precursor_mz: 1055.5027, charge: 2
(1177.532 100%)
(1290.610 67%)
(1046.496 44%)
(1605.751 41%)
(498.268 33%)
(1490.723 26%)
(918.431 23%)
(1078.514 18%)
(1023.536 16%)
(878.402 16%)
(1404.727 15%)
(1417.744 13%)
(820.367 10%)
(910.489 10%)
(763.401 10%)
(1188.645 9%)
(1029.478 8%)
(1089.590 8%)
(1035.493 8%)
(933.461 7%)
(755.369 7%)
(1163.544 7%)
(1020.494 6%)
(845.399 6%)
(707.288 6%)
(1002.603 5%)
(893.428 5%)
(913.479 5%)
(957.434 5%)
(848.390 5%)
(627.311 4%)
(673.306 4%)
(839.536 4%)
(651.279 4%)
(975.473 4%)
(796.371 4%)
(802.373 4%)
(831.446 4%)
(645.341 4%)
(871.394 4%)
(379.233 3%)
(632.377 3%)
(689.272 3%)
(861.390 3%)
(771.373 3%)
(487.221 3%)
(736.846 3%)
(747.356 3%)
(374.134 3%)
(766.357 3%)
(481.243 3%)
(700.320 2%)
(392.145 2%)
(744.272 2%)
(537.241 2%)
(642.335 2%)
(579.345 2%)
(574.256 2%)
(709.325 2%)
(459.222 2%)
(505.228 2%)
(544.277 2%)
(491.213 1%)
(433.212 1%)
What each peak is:
498.268 y4
627.311 y5
755.369 y6
918.431 y7
1046.496 y8
1177.532 y9
1290.610 y10
1490.723 y12
1605.751 y13
392.145 b3
505.228 b4
707.288 b6
820.367 b7
933.461 b8
481.243 y4-NH3
1029.478 y8-NH3
374.134 b3-H2O
487.221 b4-H2O
689.272 b6-H2O
802.373 b7-H2O
491.213 FDID internal
Call: EFDIDSLIMQYQEPPER
Estimated probability: 0.90
Mods: none; Monoisotopic mass: 2108.9725 Da; Precursor mass error: +8.7 ppm; Explained intensity: 62%; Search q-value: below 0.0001; Protein: Zinc knuckle domain-containing protein (TGVEG_321560, V4ZB18); Location: 266-282

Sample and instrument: The study covers Homo sapiens and Toxoplasma gondii RH. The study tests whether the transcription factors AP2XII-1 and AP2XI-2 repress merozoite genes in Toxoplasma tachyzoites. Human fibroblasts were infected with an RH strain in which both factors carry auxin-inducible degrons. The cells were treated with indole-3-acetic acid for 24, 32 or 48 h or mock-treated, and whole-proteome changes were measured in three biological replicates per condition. Conditions of this sample: strain: RH AP2XII-1 mAID / AP2XI-2 mAID; material: infected human foreskin fibroblast cells; genotype: AP2XII-1 and AP2XI-2 conditional double knockdown (auxin-inducible degron); treatment: indole-3-acetic acid (AP2 depletion); time: 48 h; medium: DMEM with 10% fetal bovine serum. The protease here was trypsin. Instrument for these spectra: Q Exactive HF.